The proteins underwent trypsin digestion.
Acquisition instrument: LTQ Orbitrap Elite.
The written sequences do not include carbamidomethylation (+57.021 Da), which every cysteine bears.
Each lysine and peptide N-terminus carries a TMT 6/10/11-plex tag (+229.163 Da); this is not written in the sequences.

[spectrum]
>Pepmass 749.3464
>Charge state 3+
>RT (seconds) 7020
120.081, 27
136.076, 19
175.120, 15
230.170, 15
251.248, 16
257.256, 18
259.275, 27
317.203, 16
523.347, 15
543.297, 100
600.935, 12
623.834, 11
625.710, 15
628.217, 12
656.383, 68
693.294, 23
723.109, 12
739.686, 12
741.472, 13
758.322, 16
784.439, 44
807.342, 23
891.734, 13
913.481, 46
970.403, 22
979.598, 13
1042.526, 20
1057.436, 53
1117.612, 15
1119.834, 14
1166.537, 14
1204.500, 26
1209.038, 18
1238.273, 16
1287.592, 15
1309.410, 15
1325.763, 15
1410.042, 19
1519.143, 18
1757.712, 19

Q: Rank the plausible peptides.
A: SPELQEEFSYNCETQR - 0.99

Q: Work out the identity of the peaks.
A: y1 at 175.120; y5 at 693.294; y6 at 807.342; y7 at 970.403; y8 at 1057.436; y9 at 1204.500; b1 at 317.203; b3 at 543.297; b4 at 656.383; b5 at 784.439; b6 at 913.481; b7 at 1042.526; immonium F at 120.081; immonium Y at 136.076; intact tag at 230.170

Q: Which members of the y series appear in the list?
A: y1, y5, y6, y7, y8 and y9.

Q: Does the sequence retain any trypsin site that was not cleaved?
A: No missed sites.